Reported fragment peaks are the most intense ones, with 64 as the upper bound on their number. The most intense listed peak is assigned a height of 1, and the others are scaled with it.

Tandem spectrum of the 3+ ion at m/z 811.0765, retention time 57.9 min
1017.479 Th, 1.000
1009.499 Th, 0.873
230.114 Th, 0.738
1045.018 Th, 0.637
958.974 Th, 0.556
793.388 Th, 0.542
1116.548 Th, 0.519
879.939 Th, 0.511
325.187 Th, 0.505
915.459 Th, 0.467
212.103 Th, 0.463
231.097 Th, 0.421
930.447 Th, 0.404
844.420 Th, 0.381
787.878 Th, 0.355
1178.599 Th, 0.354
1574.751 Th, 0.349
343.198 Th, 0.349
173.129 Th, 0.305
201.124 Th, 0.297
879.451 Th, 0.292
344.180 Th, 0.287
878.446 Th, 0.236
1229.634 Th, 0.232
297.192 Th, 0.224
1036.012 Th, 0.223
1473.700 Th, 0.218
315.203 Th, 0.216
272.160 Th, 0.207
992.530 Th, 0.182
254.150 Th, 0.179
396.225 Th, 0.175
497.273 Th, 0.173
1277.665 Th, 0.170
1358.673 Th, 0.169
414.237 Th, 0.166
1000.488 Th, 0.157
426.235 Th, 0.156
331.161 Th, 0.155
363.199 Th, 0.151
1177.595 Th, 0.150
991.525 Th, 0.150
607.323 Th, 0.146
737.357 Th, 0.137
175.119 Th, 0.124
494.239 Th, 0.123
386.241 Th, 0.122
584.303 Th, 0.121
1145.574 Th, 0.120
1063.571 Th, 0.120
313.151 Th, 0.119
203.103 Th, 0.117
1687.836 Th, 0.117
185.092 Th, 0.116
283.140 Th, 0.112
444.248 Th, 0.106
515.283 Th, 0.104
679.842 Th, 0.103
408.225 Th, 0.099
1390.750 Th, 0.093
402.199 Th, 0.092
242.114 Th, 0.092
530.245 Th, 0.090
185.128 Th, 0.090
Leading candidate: AASLATSAALTDELVSHGELMSTR, very strong
Modifications: none | Formula: C101H171N29O38S | Mass error: +0.7 ppm | Bond coverage: 19 of 23 | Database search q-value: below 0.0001 | Protein match: Aspartokinase (lysC, A0A6L9JRI5) | Neutral mass: 2430.208 Da
Fragment matches:
173.13,internal SL-CO
175.12,y1
185.13,internal LA
201.12,internal SL
212.10,b3-H2O
230.11,b3
254.15,internal ASL-H2O
272.16,internal ASL
315.20,a4
325.19,b4-H2O
331.16,internal ATSA
343.20,b4
363.20,y3
386.24,a5
396.23,b5-H2O
414.24,b5
494.24,y4
497.27,b6-H2O
515.28,b6
584.30,b7-H2O
607.32,y5
679.84,y12++
737.36,y13++
787.88,y14++
793.39,y7
844.42,y15++
879.94,y16++
915.46,y17++
930.45,y8
958.97,y18++
1009.50,y19++
1017.48,y9
1036.01,y20-H2O++
1045.02,y20++
1116.55,y10
1229.63,y11
1358.67,y12
1473.70,y13
1574.75,y14
1687.84,y15
Probable second peptide in the scan: TELVDAIAESTELTK/2 at m/z 810.42, with b2 231.10, b3 344.18, y8 878.45, y9 991.53, y11 1177.60

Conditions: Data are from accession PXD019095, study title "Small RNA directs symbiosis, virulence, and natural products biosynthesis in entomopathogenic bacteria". Sample: Photorhabdus laumondii. Digest: trypsin. MS instrument: Q Exactive.